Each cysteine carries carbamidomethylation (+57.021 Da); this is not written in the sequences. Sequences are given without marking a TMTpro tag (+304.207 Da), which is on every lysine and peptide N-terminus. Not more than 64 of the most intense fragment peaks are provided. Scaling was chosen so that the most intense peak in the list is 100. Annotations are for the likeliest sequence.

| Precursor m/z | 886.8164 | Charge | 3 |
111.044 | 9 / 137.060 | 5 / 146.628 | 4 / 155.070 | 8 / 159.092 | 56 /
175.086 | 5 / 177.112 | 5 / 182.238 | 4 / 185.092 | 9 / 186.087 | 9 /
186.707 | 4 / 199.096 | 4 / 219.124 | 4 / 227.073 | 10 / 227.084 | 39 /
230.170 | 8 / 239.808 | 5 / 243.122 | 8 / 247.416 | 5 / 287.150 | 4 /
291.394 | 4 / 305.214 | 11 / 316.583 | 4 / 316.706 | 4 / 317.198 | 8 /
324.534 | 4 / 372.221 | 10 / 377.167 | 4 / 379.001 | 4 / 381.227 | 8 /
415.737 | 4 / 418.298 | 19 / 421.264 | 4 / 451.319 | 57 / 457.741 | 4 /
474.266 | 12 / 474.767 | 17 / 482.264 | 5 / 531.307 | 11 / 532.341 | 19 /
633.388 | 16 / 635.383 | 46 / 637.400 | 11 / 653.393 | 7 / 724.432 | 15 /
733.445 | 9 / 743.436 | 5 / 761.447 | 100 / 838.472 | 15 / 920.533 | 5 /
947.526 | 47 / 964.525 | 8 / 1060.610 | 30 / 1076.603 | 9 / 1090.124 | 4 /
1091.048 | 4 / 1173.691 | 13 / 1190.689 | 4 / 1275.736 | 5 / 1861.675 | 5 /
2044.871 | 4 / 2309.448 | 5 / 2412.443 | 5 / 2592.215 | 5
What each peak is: 451.319 -> y1; 653.393 -> y2; 724.432 -> y3; 838.472 -> y4; 418.298 -> b1; 532.341 -> b2; 633.388 -> b3; 761.447 -> b4; 947.526 -> b5; 1060.610 -> b6; 1173.691 -> b7; 635.383 -> y2-H2O; 743.436 -> b4-H2O; 186.087 -> int. AN; 159.092 -> Imm-W; 305.214 -> whole tag
Proposed peptide: INTQWLLTSGTTEANAW(+15.99)K
Confidence: 0.75

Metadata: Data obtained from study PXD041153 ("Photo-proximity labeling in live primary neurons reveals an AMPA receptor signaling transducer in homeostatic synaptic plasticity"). In terms of species, the sample is from Rattus norvegicus. Experimental condition: material: primary neurons. The sample was digested using trypsin. These spectra were measured on Orbitrap Exploris 480. Processing: isotope clusters collapsed and converted to charge 1; other peaks left as measured.